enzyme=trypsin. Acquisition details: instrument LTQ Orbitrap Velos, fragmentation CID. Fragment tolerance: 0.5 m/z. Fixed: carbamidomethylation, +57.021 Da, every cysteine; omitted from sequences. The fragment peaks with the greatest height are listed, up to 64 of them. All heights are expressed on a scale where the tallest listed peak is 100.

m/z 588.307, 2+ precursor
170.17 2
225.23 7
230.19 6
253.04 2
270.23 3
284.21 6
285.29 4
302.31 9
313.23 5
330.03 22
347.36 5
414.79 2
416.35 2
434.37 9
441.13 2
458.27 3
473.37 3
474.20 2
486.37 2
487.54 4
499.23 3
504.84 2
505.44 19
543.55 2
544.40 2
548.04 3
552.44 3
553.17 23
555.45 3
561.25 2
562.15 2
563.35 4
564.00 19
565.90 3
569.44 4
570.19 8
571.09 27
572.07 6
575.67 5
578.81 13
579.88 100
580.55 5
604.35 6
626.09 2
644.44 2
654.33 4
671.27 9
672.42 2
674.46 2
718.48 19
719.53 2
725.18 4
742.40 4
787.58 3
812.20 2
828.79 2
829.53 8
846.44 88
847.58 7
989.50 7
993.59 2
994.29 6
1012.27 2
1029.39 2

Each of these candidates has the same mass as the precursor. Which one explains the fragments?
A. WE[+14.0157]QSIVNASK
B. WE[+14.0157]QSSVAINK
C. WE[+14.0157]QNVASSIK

It's C: WE[+14.0157]QNVASSIK.

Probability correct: 90%
Peak annotations: 347.36 [y3], 434.37 [y4], 505.44 [y5], 604.35 [y6], 718.48 [y7], 846.44 [y8], 989.50 [y9], 330.03 [b2], 458.27 [b3], 671.27 [b5], 742.40 [b6], 1029.39 [b9], 441.13 [b3-NH3], 654.33 [b5-NH3], 302.31 [a2], 672.42 [b5 M+1], 719.53 [y7 M+1], 847.58 [y8 M+1]